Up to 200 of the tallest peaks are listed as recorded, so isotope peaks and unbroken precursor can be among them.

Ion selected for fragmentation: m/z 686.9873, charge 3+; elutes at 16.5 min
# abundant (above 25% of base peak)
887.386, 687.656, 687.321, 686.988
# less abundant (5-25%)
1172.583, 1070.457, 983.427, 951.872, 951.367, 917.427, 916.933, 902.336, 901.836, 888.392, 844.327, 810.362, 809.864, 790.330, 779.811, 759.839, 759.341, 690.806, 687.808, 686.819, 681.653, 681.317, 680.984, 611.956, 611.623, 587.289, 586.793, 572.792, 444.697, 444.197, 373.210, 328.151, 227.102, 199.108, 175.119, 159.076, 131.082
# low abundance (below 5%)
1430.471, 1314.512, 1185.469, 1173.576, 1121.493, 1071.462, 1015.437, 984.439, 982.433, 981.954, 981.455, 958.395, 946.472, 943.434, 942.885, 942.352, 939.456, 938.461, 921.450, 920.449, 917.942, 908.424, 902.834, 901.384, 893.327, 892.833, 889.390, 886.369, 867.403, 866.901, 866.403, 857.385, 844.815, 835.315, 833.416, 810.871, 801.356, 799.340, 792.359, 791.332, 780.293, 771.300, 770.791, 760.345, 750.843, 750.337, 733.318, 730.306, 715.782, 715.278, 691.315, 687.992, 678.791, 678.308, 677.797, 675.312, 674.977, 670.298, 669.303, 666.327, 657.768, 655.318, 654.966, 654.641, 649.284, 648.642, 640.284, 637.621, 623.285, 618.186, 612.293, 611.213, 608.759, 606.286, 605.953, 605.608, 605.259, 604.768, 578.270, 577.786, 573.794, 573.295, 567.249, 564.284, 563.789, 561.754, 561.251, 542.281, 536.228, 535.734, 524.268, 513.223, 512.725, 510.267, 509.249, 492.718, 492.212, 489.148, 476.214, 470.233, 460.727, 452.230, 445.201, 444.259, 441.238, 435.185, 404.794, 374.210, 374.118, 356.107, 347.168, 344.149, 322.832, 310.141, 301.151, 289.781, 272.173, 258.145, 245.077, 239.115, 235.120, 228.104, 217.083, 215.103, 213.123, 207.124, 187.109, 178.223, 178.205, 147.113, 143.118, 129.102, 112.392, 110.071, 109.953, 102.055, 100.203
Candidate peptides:
* PETLTHTASPHPGGAEEGDR [99%]
Precursor error: -0.1 ppm
Explained intensity: 70%
Bond coverage: 17 of 19
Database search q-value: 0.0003
Specificity: one end was not made by the enzyme
Order not shown by the fragments: G14-A15, G18-D19
Peak labels: [(102.06, "imm. E"), (110.07, "imm. H"), (131.08, "internal AS-CO"), (159.08, "internal AS"), (175.12, "y1"), (199.11, "a2"), (207.12, "internal PH-CO"), (227.10, "b2"), (228.10, "b2 M+1"), (235.12, "internal PH"), (239.12, "internal TH"), (310.14, "b3-H2O"), (328.15, "b3"), (347.17, "y3"), (435.19, "y9-H2O^2"), (441.24, "b4"), (444.20, "y9^2"), (444.70, "y9^2 M+1"), (445.20, "y9^2 M+2"), (460.73, "b9-H2O^2"), (476.21, "y4"), (509.25, "b10-H2O^2"), (512.73, "y10^2"), (513.22, "y10^2 M+1"), (524.27, "b5-H2O"), (542.28, "b5"), (561.25, "y11^2"), (561.75, "y11^2 M+1"), (577.79, "b11-H2O^2"), (586.79, "b11^2"), (587.29, "b11^2 M+1"), (604.77, "y12^2"), (605.26, "y5"), (611.62, "y18^3"), (611.96, "y18^3 M+1"), (612.29, "y18^3 M+2"), (640.28, "y13^2"), (654.64, "y19^3"), (654.97, "y19^3 M+1"), (680.98, "precursor-H2O^3"), (681.32, "precursor-H2O^3 M+1"), (681.65, "precursor-H2O^3 M+2"), (686.99, "precursor^3"), (687.32, "precursor^3 M+1"), (687.66, "precursor^3 M+2"), (687.99, "precursor^3 M+3"), (690.81, "y14^2"), (691.32, "y14^2 M+1"), (733.32, "y7"), (750.34, "y15-H2O^2"), (750.84, "y15-H2O^2 M+1"), (759.34, "y15^2"), (759.84, "y15^2 M+1"), (760.35, "y15^2 M+2"), (790.33, "y8"), (791.33, "y8 M+1"), (792.36, "b16^2"), (801.36, "y16-NH3^2"), (809.86, "y16^2"), (810.36, "y16^2 M+1"), (810.87, "y16^2 M+2"), (833.42, "b8-H2O"), (857.39, "y17-H2O^2"), (866.40, "y17^2"), (866.90, "y17^2 M+1"), (867.40, "y17^2 M+2"), (887.39, "y9"), (888.39, "y9 M+1"), (889.39, "y9 M+2"), (908.42, "y18-NH3^2"), (916.93, "y18^2"), (917.43, "y18^2 M+1"), (917.94, "y18^2 M+2"), (920.45, "b9-H2O"), (921.45, "b9-H2O M+1"), (938.46, "b9"), (939.46, "b9 M+1"), (981.46, "y19^2"), (981.95, "y19^2 M+1"), (1121.49, "y11"), (1172.58, "b11"), (1173.58, "b11 M+1")]

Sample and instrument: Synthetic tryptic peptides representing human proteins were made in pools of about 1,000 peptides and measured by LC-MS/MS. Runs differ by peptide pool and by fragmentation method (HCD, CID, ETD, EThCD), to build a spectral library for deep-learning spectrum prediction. Sample conditions: run type: standard; material: synthetic tryptic peptide pool. Recorded with HCD fragmentation (instrument: Orbitrap Fusion ETD). Sample: chemically synthesised peptides.